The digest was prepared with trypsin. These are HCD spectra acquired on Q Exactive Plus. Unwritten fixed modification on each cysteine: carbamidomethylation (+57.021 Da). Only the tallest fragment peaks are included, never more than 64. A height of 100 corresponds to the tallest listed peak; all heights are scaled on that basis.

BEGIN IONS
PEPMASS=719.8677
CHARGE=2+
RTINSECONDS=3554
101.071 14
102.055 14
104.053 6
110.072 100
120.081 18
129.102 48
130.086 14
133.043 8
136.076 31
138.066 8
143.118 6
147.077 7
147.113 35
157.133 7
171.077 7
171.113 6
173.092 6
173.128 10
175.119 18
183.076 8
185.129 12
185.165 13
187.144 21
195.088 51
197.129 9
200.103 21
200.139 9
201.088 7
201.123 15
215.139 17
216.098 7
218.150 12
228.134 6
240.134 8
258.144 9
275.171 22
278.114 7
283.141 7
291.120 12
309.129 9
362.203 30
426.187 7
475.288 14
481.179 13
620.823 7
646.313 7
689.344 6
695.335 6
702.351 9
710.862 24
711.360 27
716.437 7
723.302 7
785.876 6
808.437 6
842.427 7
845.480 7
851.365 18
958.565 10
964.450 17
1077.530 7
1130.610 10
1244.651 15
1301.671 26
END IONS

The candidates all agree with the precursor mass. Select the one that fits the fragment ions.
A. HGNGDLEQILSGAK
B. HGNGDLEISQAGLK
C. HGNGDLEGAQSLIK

The answer is A.

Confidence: very strong
Interpreted peaks: [(147.113, "y1"), (218.150, "y2"), (275.171, "y3"), (362.203, "y4"), (475.288, "y5"), (716.437, "y7"), (845.480, "y8"), (958.565, "y9"), (1130.610, "y11"), (1244.651, "y12"), (1301.671, "y13"), (195.088, "b2"), (309.129, "b3"), (481.179, "b5"), (723.302, "b7"), (851.365, "b8"), (426.187, "b8^2"), (964.450, "b9"), (1077.530, "b10"), (129.102, "y1-H2O"), (130.086, "y1-NH3"), (200.139, "y2-H2O"), (201.123, "y2-NH3"), (258.144, "y3-NH3"), (291.120, "b3-H2O"), (710.862, "p-H2O^2"), (711.360, "p-NH3^2"), (216.098, "internal-SGA"), (101.071, "imm Q"), (102.055, "imm E"), (110.072, "imm H")]